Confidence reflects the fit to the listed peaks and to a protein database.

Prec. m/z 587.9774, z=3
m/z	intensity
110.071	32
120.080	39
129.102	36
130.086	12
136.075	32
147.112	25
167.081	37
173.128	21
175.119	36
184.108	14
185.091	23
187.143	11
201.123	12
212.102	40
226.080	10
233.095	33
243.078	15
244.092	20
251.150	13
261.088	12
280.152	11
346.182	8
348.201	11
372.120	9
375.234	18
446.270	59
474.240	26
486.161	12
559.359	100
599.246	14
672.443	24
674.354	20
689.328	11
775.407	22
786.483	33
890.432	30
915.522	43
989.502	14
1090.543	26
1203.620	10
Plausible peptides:
1) PNPIHLTVDTSLQNGR 0.99
Modifications: none
Monoisotopic mass: 1760.9169 Da
Precursor mass error: -3.7 ppm
Intensity explained: 31%
Bonds covered: 10 of 15
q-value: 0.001
From protein: Eukaryotic translation initiation factor 3 subunit F (EIF3F, O00303)
Residues: 195-210
Protein's organism: Homo sapiens
Cleavage: one end was not made by the enzyme
Order taken from the database: P1-N2, P3-H5, S11-L12, N14-G15
Peak labels: 175.119 -> y1 +R | 346.182 -> y3 +NG | 474.240 -> y4 +Q | 674.354 -> y6 +SL | 775.407 -> y7 +T | 890.432 -> y8 +D | 989.502 -> y9 +V | 1090.543 -> y10 +T | 1203.620 -> y11 +L | 212.102 -> b2 +PN | 280.152 -> b5++ +PIH | 184.108 -> a2 | 348.201 -> int PIH | 110.071 -> immonium H

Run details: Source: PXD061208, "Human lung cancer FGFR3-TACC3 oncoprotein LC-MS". The specimen is from Homo sapiens. RIPA lysis, anti-FLAG M2 bead immunoprecipitation, FASP trypsin digestion; nanoLC (C18, 60 min gradient) on Orbitrap Exploris 480 with FAIMS (-40/-60 V), DDA HCD, label-free. The digesting enzyme was trypsin. Instrument: Orbitrap Exploris 480, HCD.